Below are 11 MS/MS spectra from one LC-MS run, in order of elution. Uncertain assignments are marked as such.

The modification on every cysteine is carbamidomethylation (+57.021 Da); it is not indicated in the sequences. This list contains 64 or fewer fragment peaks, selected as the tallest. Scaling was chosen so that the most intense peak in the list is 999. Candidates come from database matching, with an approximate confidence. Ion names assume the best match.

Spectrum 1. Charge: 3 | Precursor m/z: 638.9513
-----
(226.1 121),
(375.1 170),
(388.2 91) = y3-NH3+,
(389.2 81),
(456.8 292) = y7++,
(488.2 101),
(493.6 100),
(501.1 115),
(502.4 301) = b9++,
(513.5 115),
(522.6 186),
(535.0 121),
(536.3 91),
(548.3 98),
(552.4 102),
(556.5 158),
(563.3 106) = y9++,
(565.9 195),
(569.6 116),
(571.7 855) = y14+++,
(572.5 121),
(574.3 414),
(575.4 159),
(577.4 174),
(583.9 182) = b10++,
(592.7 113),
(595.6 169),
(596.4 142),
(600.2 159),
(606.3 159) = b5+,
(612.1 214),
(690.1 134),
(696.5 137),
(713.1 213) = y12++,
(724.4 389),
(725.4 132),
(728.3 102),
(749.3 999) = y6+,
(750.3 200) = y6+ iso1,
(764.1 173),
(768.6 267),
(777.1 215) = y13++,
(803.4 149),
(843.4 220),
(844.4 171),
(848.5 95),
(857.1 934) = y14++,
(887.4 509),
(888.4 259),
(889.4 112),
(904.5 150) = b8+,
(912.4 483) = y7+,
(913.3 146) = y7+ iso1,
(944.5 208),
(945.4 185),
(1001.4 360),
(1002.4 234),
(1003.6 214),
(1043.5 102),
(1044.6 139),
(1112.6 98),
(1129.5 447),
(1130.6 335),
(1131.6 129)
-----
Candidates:
* AMCQN(deam)GKLVYPSCEEK - 0.95
Calculated mass: 1913.8322 Da; Error: -0.0 ppm; Matched intensity: 38%; Bond coverage: 8 of 15; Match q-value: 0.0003

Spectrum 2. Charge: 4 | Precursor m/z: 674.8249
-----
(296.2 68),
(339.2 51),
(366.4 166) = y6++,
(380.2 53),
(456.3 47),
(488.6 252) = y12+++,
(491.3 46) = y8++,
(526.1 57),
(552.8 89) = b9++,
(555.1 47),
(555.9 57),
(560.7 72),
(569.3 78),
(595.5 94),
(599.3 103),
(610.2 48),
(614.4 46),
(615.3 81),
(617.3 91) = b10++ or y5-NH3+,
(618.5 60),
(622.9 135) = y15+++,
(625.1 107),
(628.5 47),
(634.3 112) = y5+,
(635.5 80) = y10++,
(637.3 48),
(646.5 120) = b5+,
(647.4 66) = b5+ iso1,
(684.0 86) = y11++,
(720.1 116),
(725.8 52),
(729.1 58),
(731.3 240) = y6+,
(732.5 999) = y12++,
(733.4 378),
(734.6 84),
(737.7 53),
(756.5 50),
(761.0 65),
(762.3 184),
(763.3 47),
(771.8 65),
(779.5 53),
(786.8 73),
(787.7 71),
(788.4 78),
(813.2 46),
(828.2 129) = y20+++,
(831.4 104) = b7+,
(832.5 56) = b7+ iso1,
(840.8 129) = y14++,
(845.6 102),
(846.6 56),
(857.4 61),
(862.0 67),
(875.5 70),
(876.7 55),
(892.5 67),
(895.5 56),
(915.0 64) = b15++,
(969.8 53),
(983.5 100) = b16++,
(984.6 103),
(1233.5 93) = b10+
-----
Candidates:
* ITCRN(deam)GQWSEPPKCLHPCVISR - 0.85
* ITCRNGQ(deam)WSEPPKCLHPCVISR - 0.05
The site of the modification is ambiguous.
Calculated mass: 2695.2781 Da; Error: -2.8 ppm; Matched intensity: 49%; Bond coverage: 12 of 21; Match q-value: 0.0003

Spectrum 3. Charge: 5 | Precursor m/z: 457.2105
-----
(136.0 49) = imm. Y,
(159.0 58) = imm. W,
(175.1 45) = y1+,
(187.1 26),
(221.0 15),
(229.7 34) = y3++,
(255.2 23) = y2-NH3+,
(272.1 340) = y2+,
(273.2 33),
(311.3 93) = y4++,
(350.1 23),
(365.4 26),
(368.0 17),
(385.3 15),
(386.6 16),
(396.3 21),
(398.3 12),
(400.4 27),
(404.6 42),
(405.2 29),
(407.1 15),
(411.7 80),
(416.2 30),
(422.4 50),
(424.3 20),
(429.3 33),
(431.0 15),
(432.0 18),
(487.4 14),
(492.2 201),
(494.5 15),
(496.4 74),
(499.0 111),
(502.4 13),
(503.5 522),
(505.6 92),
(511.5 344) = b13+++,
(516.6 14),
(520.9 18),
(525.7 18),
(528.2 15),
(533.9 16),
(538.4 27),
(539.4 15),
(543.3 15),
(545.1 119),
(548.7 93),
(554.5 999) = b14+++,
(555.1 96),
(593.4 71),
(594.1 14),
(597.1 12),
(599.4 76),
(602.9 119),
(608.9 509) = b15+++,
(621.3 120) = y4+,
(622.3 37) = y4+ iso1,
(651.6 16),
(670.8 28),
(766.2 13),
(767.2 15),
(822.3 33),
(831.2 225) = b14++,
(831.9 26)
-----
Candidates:
* AIHCPRPHDFEN(deam)GEYWPR - 0.75

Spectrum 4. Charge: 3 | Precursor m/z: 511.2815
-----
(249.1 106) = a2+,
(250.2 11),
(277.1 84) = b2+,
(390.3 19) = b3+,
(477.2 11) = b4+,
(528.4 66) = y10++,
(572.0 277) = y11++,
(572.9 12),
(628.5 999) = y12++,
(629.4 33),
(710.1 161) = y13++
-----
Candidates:
* IYISGMAPRPS(fo)LAK - 0.35

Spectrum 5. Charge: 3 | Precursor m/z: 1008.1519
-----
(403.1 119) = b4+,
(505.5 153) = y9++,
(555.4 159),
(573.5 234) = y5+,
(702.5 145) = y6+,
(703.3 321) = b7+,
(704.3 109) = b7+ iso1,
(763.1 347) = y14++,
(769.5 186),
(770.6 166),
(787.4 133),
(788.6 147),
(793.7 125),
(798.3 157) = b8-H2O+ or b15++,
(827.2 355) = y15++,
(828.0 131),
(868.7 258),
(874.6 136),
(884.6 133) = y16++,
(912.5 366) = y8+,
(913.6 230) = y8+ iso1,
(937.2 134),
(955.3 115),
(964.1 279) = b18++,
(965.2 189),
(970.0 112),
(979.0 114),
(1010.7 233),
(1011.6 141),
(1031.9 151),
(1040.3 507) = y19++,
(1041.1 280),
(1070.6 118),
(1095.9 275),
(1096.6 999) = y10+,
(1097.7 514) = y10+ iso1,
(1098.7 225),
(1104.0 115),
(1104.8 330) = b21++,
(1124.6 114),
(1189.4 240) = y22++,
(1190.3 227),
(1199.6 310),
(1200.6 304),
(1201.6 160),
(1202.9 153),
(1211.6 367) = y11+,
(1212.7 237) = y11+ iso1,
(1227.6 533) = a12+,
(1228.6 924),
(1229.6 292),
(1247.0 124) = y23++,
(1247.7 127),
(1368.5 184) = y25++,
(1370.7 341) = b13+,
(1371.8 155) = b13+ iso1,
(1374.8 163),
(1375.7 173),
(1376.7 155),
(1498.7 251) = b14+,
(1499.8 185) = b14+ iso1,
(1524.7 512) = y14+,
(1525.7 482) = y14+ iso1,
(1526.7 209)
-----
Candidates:
* (fo)-GMADQDGLKPTIDKPSEDSPPLEMLGPR - 0.85
Calculated mass: 3021.4423 Da; Error: -2.8 ppm; Matched intensity: 56%; Bond coverage: 16 of 27; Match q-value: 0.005

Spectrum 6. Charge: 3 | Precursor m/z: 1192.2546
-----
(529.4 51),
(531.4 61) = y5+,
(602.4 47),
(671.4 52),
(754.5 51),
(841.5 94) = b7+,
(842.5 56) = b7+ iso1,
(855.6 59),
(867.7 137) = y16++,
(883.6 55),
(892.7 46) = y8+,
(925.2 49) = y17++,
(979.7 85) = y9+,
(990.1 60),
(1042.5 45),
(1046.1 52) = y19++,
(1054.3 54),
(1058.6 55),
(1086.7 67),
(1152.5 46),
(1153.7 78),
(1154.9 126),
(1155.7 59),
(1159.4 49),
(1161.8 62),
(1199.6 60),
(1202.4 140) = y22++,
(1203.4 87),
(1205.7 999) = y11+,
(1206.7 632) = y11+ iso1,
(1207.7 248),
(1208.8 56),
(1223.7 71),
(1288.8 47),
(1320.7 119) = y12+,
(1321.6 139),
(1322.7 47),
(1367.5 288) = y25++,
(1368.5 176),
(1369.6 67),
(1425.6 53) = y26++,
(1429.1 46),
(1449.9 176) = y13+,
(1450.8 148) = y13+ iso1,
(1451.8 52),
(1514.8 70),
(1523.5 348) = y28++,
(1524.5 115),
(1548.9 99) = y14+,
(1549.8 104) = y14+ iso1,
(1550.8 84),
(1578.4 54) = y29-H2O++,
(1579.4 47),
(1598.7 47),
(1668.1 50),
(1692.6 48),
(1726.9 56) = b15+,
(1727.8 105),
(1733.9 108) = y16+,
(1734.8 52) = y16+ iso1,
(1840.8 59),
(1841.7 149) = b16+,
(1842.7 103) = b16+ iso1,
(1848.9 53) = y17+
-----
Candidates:
* LKCQPVDCGIPESIEN(deam)GKVEDPESTLFGSVIR - 0.90
Calculated mass: 3573.7331 Da; Error: +2.5 ppm; Matched intensity: 61%; Bond coverage: 14 of 31; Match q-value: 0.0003

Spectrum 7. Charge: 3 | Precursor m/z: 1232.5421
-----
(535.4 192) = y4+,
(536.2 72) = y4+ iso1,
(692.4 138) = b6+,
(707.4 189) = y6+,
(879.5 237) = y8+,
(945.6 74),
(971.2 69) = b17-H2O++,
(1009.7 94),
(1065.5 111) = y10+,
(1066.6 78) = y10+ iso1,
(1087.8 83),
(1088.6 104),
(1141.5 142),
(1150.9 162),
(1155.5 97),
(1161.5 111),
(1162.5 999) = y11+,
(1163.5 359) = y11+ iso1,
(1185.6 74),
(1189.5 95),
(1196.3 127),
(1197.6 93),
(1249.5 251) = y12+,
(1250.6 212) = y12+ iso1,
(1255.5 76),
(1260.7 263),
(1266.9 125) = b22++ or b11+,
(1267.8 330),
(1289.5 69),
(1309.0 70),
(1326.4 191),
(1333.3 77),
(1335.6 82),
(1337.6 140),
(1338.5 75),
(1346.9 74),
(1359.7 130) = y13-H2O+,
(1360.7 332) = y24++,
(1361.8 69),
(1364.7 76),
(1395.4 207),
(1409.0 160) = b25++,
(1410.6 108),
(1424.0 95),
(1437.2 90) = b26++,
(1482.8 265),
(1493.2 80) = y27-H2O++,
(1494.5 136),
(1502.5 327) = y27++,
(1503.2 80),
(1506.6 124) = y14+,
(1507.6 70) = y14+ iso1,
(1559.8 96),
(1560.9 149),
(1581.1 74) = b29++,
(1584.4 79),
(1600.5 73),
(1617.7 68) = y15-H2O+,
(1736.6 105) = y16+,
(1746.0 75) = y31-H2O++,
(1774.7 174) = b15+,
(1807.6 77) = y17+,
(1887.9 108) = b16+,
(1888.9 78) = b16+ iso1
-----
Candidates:
* ADDKVYPGEQYTYMLLATEEQSPGEGDGN(deam)CVTR at M+1 - 0.85
Calculated mass: 3693.6087 Da; Matched intensity: 55%; Bond coverage: 13 of 32

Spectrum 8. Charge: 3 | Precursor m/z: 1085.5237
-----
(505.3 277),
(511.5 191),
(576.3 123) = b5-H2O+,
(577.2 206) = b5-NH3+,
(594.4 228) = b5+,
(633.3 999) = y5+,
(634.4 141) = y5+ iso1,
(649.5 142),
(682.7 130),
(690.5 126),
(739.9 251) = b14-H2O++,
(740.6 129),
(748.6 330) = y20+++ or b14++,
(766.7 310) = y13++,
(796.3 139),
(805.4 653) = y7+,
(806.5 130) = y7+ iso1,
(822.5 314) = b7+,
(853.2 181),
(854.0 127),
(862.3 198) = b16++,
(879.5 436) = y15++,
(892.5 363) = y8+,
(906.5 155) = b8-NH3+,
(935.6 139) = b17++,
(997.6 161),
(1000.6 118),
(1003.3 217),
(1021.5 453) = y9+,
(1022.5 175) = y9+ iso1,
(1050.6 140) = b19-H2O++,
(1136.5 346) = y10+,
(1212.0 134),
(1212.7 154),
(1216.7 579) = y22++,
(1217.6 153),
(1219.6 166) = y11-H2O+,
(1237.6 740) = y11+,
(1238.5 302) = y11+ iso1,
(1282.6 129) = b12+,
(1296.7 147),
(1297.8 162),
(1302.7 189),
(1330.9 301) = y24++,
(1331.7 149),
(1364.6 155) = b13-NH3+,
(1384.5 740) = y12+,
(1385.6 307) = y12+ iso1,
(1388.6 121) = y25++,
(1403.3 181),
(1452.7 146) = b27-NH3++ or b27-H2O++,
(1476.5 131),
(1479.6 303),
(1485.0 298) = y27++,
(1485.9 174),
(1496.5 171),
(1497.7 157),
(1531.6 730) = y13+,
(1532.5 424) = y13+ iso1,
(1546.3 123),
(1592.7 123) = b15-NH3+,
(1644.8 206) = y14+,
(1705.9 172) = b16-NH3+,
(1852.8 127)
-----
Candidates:
* QRPPDLDTSSNAVDLLFFTDESGDSRGWK at M+1 - 0.95
Calculated mass: 3252.5323 Da; Matched intensity: 73%; Bond coverage: 15 of 28; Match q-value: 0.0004

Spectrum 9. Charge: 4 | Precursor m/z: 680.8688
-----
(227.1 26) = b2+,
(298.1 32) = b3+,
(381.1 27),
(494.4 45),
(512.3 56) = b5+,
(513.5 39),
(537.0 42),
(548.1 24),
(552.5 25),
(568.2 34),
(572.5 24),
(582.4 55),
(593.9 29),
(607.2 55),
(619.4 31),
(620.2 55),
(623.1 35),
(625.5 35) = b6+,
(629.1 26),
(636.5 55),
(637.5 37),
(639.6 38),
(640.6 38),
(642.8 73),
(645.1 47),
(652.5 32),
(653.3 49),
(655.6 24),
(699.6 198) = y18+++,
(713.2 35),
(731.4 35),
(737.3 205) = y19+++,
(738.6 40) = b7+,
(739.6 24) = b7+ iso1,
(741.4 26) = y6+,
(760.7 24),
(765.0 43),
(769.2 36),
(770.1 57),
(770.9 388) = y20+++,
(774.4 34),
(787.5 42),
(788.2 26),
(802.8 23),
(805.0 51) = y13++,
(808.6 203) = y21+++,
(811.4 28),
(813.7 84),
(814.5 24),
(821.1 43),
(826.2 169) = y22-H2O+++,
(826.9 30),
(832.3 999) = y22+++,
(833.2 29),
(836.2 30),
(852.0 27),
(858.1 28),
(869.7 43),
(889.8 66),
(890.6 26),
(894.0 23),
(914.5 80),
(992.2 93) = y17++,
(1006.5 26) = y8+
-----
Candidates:
* LIALTLLGM(ox)GLALFRN(deam)HQSSYQTR - 0.70
* LIALTLLGM(ox)GLALFR(cit)NHQSSYQTR - 0.10
* LIALTLLGM(ox)GLALFRNHQSSYQ(deam)TR - 0.05
The site of the modification is ambiguous.

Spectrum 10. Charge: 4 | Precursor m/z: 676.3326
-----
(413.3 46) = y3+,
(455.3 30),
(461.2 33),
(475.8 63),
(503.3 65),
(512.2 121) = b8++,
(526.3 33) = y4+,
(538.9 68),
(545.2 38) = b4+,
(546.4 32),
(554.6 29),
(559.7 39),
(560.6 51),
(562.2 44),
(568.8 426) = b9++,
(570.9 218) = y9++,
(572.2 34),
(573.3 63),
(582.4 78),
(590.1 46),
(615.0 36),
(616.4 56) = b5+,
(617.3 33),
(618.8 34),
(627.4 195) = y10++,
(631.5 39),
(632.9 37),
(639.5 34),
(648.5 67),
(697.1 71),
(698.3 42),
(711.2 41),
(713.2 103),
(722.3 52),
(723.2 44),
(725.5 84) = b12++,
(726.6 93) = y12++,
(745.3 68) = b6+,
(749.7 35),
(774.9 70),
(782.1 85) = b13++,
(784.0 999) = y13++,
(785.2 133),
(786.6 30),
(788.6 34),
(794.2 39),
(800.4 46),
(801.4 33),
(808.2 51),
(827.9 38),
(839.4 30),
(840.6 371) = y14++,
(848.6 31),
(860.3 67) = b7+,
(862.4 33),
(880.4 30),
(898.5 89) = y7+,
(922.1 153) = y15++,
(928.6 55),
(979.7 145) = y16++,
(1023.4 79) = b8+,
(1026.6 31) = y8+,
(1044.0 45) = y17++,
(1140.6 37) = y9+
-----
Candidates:
* RMPCAEDYLS(fo)VVLNQLCVLHEK - 0.90
Calculated mass: 2701.3026 Da; Error: -0.5 ppm; Matched intensity: 64%; Bond coverage: 13 of 21; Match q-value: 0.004

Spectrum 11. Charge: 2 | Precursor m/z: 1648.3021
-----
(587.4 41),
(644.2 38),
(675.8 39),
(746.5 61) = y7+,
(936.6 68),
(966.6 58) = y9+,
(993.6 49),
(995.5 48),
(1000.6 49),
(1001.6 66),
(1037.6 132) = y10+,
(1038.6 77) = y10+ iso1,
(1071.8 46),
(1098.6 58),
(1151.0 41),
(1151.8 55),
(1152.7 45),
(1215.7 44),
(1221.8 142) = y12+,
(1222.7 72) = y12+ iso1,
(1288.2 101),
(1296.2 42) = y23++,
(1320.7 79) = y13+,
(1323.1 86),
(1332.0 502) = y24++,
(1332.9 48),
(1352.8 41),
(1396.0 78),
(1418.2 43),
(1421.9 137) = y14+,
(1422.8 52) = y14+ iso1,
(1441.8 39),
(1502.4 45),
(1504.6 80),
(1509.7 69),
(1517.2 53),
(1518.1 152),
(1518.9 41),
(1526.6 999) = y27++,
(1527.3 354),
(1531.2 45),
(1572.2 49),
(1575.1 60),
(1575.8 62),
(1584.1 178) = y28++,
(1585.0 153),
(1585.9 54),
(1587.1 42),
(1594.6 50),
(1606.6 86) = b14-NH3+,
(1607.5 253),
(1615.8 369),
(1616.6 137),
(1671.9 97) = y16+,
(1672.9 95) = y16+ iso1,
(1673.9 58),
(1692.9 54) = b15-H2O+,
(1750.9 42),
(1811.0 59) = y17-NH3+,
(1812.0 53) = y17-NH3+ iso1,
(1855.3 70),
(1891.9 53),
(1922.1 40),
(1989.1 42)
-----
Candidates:
* AGDFLEANYMNLQRSYTVAIAGYALAQMGR at M+1 - 0.80
* AGDFLEAN(deam)YMNLQRSYTVAIAGYALAQMGR - 0.05
* AGDFLEANYMN(deam)LQRSYTVAIAGYALAQMGR - 0.05
A deamidated peptide is hard to tell from a heavier isotope of the unmodified one.

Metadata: The sample material stems from Homo sapiens. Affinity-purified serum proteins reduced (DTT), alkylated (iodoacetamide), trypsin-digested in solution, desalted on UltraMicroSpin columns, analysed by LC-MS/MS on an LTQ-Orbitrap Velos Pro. The proteins underwent trypsin digestion. Mass spectrometer: LTQ Orbitrap Velos. Fragmentation method: CID. Fragments were measured at unit resolution, so match them within 0.5 m/z.